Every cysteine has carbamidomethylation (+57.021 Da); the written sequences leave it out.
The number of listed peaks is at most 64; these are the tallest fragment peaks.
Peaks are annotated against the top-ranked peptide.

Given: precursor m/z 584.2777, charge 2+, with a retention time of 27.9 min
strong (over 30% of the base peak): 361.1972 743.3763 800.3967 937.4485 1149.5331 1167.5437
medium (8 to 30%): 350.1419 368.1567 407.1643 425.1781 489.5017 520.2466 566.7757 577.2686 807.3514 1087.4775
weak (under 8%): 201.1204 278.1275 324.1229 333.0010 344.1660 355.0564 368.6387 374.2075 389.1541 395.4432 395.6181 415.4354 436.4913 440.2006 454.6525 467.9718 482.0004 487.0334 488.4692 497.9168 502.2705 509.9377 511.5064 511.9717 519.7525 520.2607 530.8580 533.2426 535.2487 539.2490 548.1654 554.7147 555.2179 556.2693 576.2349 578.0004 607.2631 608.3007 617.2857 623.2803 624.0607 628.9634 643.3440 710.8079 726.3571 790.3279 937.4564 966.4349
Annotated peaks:
y2-NH3: 344.1660
b3-H2O: 350.1419
y2: 361.1972
b3: 368.1567
b4-H2O: 407.1643
b4: 425.1781
y9++: 519.7525
y4: 533.2426
y6-NH3: 726.3571
y6: 743.3763
y7: 800.3967
b8: 807.3514
y8: 937.4564
precursor: 1167.5437
Candidate sequences:
* ETHGPLGDWR, 99%
Mods: none
Molecular formula: C51H74N16O16
Calculated monoisotopic mass: 1166.5469 Da
Explained intensity: 48%
Backbone bonds with an ion: 6 of 9
Taxon: Bos taurus
Neutral mass: 1166.541 Da

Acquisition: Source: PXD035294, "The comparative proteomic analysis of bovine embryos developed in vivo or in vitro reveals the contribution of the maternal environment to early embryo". The sample was taken from Bos taurus. Conditions of this sample: material: pool of 4 embryos; time: 4-6 cell stage. Proteins were digested with trypsin. Instrument = timsTOF.